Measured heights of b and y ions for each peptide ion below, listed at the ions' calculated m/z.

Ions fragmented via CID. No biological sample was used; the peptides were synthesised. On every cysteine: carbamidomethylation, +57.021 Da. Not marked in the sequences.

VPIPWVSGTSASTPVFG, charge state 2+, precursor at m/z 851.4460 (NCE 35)
310.213 <9> = b3 | 322.176 <1> = y3 | 407.265 <1> = b4 | 419.229 <48> = y4 | 520.277 <10> = y5 | 593.345 <9> = b5
607.309 <10> = y6 | 678.346 <9> = y7 | 692.413 <25> = b6 | 765.378 <15> = y8 | 779.445 <3> = b7 | 836.466 <13> = b8
923.447 <4> = y10 | 937.514 <5> = b9 | 1010.479 <14> = y11 | 1024.546 <6> = b10 | 1095.583 <31> = b11 | 1109.547 <6> = y12
1182.615 <12> = b12 | 1283.663 <100> = b13 | 1295.627 <1> = y13 | 1380.716 <1> = b14 | 1392.679 <8> = y14 | 1479.784 <19> = b15

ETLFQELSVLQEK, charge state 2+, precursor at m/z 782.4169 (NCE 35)
231.098 <1> = b2 | 276.155 <12> = y2 | 344.182 <5> = b3 | 404.214 <31> = y3 | 473.266 <12> = y8²⁺ | 491.250 <7> = b4
517.298 <80> = y4 | 537.295 <3> = y9²⁺ | 610.830 <15> = y10²⁺ | 616.366 <35> = y5 | 619.309 <8> = b5 | 667.372 <16> = y11²⁺
703.398 <100> = y6 | 717.896 <2> = y12²⁺ | 748.351 <15> = b6 | 816.483 <55> = y7 | 861.435 <22> = b7 | 945.525 <61> = y8
948.467 <9> = b8 | 1047.536 <15> = b9 | 1073.584 <59> = y9 | 1160.620 <25> = b10 | 1220.652 <29> = y10 | 1288.678 <10> = b11
1333.736 <5> = y11 | 1417.721 <6> = b12

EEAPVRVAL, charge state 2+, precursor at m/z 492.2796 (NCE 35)
132.102 <1> = y1 | 203.139 <17> = y2 | 259.092 <8> = b2 | 279.192 <1> = y5²⁺ | 302.207 <6> = y3 | 327.719 <100> = y6²⁺
330.130 <11> = b3 | 341.680 <1> = b6²⁺ | 363.237 <22> = y7²⁺ | 391.214 <1> = b7²⁺ | 426.732 <38> = b8²⁺ | 427.182 <38> = b4
458.309 <34> = y4 | 526.251 <1> = b5 | 557.377 <6> = y5 | 654.430 <53> = y6 | 682.352 <2> = b6 | 725.467 <24> = y7
781.420 <3> = b7 | 852.457 <6> = b8 | 854.509 <1> = y8

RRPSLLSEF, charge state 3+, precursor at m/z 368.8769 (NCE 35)
157.108 <1> = b2²⁺ | 166.086 <15> = y1 | 249.151 <1> = b4²⁺ | 295.129 <1> = y2 | 313.210 <1> = b2 | 362.235 <2> = b6²⁺
382.161 <1> = y3 | 405.751 <4> = b7²⁺ | 410.262 <1> = b3 | 470.272 <100> = b8²⁺ | 495.245 <1> = y4 | 497.294 <1> = b4

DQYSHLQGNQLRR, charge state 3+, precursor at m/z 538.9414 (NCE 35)
166.114 <1> = y2²⁺ | 175.119 <1> = y1 | 222.656 <1> = y3²⁺ | 244.093 <16> = b2 | 286.685 <1> = y4²⁺ | 316.127 <1> = b5²⁺
331.220 <1> = y2 | 343.706 <1> = y5²⁺ | 372.217 <5> = y6²⁺ | 372.669 <5> = b6²⁺ | 407.156 <4> = b3 | 436.246 <10> = y7²⁺
436.698 <10> = b7²⁺ | 444.304 <1> = y3 | 465.209 <1> = b8²⁺ | 492.789 <16> = y8²⁺ | 494.188 <2> = b4 | 522.231 <3> = b9²⁺
561.318 <18> = y9²⁺ | 572.363 <1> = y4 | 586.260 <1> = b10²⁺ | 604.834 <52> = y10²⁺ | 631.247 <2> = b5 | 642.802 <1> = b11²⁺
686.366 <100> = y11²⁺ | 686.406 <100> = y5 | 720.853 <4> = b12²⁺ | 743.427 <1> = y6 | 744.331 <2> = b6 | 750.395 <1> = y12²⁺
871.486 <1> = y7 | 872.390 <1> = b7 | 929.411 <1> = b8 | 984.570 <1> = y8 | 1043.454 <1> = b9 | 1171.513 <1> = b10
1284.597 <1> = b11

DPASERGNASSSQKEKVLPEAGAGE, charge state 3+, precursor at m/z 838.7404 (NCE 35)
276.119 <1> = y3 | 284.124 <2> = b3 | 333.140 <2> = y4 | 357.164 <1> = b7²⁺ | 371.156 <1> = b4 | 404.178 <7> = y5
414.186 <1> = b8²⁺ | 449.704 <1> = b9²⁺ | 493.220 <2> = b10²⁺ | 500.199 <1> = b5 | 533.220 <1> = y6 | 536.736 <1> = b11²⁺
550.285 <1> = y11²⁺ | 580.252 <2> = b12²⁺ | 614.333 <2> = y12²⁺ | 630.273 <59> = y7 | 644.282 <4> = b13²⁺ | 656.300 <2> = b6
678.362 <1> = y13²⁺ | 713.321 <2> = b7 | 721.878 <2> = y14²⁺ | 743.357 <16> = y8 | 765.394 <17> = y15²⁺ | 772.850 <9> = b15²⁺
808.910 <2> = y16²⁺ | 827.364 <10> = b8 | 844.429 <1> = y17²⁺ | 886.432 <42> = b17²⁺ | 898.401 <6> = b9 | 901.450 <2> = y18²⁺
929.961 <1> = y19²⁺ | 942.974 <100> = b18²⁺ | 970.520 <3> = y10 | 985.433 <7> = b10 | 991.500 <4> = b19²⁺ | 1008.011 <6> = y20²⁺
1056.022 <23> = b20²⁺ | 1072.465 <6> = b11 | 1072.533 <6> = y21²⁺ | 1099.563 <5> = y11 | 1151.567 <2> = y23²⁺ | 1159.497 <2> = b12
1184.080 <2> = b24²⁺ | 1227.658 <2> = y12 | 1287.556 <4> = b13 | 1355.717 <1> = y13 | 1415.651 <1> = b14 | 1442.749 <1> = y14
1529.781 <1> = y15 | 1687.850 <1> = y17

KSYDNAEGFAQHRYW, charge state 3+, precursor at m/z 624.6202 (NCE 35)
205.097 <2> = y1 | 216.134 <1> = b2 | 331.164 <4> = y4²⁺ | 340.156 <1> = b6²⁺ | 368.160 <4> = y2 | 379.198 <1> = b3
395.193 <1> = y5²⁺ | 430.712 <7> = y6²⁺ | 433.188 <1> = b8²⁺ | 494.225 <5> = b4 | 504.246 <3> = y7²⁺ | 506.722 <1> = b9²⁺
524.262 <12> = y3 | 532.757 <16> = y8²⁺ | 542.241 <2> = b10²⁺ | 597.278 <5> = y9²⁺ | 606.270 <4> = b11²⁺ | 608.267 <2> = b5
632.797 <2> = y10²⁺ | 661.320 <20> = y4 | 674.799 <3> = b12²⁺ | 679.305 <2> = b6 | 689.818 <24> = y11²⁺ | 747.331 <5> = y12²⁺
752.850 <10> = b13²⁺ | 789.379 <11> = y5 | 808.347 <4> = b7 | 828.863 <29> = y13²⁺ | 834.382 <9> = b14²⁺ | 860.416 <8> = y6
865.369 <7> = b8 | 872.379 <100> = y14²⁺ | 1007.485 <1> = y7 | 1012.437 <4> = b9 | 1064.506 <5> = y8 | 1083.474 <2> = b10
1193.549 <1> = y9 | 1211.533 <2> = b11 | 1264.586 <1> = y10 | 1348.592 <1> = b12 | 1378.629 <1> = y11

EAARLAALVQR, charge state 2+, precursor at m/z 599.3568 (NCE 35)
175.119 <8> = y1 | 201.087 <1> = b2 | 271.158 <1> = b5²⁺ | 272.124 <1> = b3 | 293.687 <1> = y5²⁺ | 303.178 <5> = y2
329.206 <1> = y6²⁺ | 342.195 <1> = b7²⁺ | 398.737 <2> = b8²⁺ | 402.246 <9> = y3 | 428.225 <8> = b4 | 448.272 <1> = b9²⁺
463.798 <6> = y8²⁺ | 499.317 <7> = y9²⁺ | 512.301 <2> = b10²⁺ | 515.330 <12> = y4 | 534.835 <100> = y10²⁺ | 541.309 <3> = b5
586.367 <25> = y5 | 612.346 <4> = b6 | 657.404 <34> = y6 | 683.383 <9> = b7 | 770.488 <33> = y7 | 796.468 <19> = b8
895.536 <25> = b9 | 926.589 <1> = y8 | 997.627 <1> = y9 | 1023.595 <24> = b10 | 1068.664 <1> = y10

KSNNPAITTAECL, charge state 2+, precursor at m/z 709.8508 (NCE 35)
216.134 <1> = b2 | 292.133 <19> = y2 | 330.177 <1> = b3 | 363.201 <1> = b7²⁺ | 413.725 <1> = b8²⁺ | 421.175 <7> = y3
444.220 <7> = b4 | 464.248 <1> = b9²⁺ | 492.212 <8> = y4 | 499.767 <1> = b10²⁺ | 541.273 <3> = b5 | 564.288 <12> = b11²⁺
593.260 <18> = y5 | 612.310 <14> = b6 | 644.304 <68> = b12²⁺ | 694.308 <86> = y6 | 725.394 <100> = b7 | 807.392 <13> = y7
826.442 <26> = b8 | 878.429 <2> = y8 | 927.489 <14> = b9 | 975.482 <19> = y9 | 998.527 <23> = b10 | 1089.525 <2> = y10
1127.569 <42> = b11 | 1203.567 <1> = y11 | 1287.600 <1> = b12 | 1290.599 <1> = y12

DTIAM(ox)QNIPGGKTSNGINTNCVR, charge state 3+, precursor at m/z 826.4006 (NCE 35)
274.187 <1> = y2 | 325.158 <1> = y5²⁺ | 330.166 <1> = b3 | 382.179 <1> = y6²⁺ | 401.203 <1> = b4 | 434.218 <1> = y3
467.232 <1> = y8²⁺ | 524.254 <1> = y9²⁺ | 548.238 <3> = b5 | 548.261 <3> = y4 | 618.294 <2> = y11²⁺ | 649.309 <3> = y5
672.335 <4> = b13²⁺ | 676.297 <2> = b6 | 682.341 <3> = y12²⁺ | 710.852 <2> = y13²⁺ | 715.851 <1> = b14²⁺ | 739.362 <6> = y14²⁺
763.352 <15> = y6 | 787.889 <100> = y15²⁺ | 790.340 <7> = b7 | 801.383 <4> = b16²⁺ | 844.431 <6> = y16²⁺ | 857.925 <4> = b17²⁺
876.436 <2> = y7 | 901.452 <7> = y17²⁺ | 903.424 <24> = b8 | 914.947 <1> = b18²⁺ | 933.457 <3> = y8 | 965.470 <8> = b19²⁺
965.482 <8> = y18²⁺ | 1000.477 <2> = b9 | 1022.492 <2> = b20²⁺ | 1038.999 <9> = y19²⁺ | 1047.500 <3> = y9 | 1057.498 <1> = b10
1074.518 <11> = y20²⁺ | 1102.507 <1> = b21²⁺ | 1114.520 <1> = b11 | 1131.060 <2> = y21²⁺ | 1134.532 <2> = y10 | 1152.041 <1> = b22²⁺
1181.584 <1> = y22²⁺ | 1235.580 <1> = y11 | 1242.615 <1> = b12 | 1343.662 <1> = b13 | 1363.675 <1> = y12 | 1430.694 <1> = b14
1714.843 <1> = b17

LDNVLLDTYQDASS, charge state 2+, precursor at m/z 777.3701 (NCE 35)
229.118 <1> = b2 | 264.119 <1> = y3 | 343.161 <6> = b3 | 379.146 <5> = y4 | 442.230 <17> = b4 | 507.205 <8> = y5
555.314 <34> = b5 | 668.398 <86> = b6 | 670.268 <36> = y6 | 771.316 <1> = y7 | 783.425 <9> = b7 | 884.472 <21> = b8
886.342 <100> = y8 | 999.427 <43> = y9 | 1047.536 <8> = b9 | 1112.511 <23> = y10 | 1175.594 <10> = b10 | 1211.579 <2> = y11
1290.621 <5> = b11 | 1325.622 <1> = y12 | 1361.658 <19> = b12 | 1440.649 <1> = y13 | 1448.690 <1> = b13